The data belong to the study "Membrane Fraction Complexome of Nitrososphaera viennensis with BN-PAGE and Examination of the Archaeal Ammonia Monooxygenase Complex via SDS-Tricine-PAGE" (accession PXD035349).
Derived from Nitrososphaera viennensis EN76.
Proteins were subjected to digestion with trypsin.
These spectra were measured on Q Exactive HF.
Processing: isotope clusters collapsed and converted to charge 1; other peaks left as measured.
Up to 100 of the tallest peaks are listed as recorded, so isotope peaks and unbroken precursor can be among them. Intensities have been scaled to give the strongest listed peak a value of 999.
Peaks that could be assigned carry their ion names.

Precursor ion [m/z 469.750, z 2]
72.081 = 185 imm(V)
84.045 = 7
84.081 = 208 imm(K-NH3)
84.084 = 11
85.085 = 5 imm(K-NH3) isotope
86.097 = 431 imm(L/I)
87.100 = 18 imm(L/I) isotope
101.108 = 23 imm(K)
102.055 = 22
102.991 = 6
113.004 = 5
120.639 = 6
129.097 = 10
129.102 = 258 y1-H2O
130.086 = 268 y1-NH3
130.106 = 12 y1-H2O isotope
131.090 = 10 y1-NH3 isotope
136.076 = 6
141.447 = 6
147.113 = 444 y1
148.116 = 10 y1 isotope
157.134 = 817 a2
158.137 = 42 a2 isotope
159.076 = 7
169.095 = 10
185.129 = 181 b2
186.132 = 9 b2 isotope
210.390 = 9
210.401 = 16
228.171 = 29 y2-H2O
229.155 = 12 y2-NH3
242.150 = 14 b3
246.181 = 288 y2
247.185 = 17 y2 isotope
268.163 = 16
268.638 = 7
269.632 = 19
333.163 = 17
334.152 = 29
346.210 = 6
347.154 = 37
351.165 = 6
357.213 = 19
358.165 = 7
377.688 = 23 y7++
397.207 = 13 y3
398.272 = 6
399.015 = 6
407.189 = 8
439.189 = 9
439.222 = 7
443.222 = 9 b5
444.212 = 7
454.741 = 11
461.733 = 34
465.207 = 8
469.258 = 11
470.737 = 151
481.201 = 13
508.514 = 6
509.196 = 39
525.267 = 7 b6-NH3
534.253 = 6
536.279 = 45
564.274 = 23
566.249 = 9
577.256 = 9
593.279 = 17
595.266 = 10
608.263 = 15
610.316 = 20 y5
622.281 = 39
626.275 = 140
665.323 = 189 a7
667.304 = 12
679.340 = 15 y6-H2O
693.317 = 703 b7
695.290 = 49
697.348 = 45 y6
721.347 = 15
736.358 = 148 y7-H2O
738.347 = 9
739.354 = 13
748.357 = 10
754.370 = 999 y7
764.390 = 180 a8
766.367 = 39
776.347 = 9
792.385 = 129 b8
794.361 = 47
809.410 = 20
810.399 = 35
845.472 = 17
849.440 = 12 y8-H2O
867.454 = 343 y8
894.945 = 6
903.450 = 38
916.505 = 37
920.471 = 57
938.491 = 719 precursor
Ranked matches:
  ALGSNVEVK, carrying a sodium ion in place of a proton (+21.982 Da) at an undetermined site, 0.90
From protein: ABC uptake transporter, substrate-binding protein (NVIE_024150, A0A060HND3); Protein positions: 79-87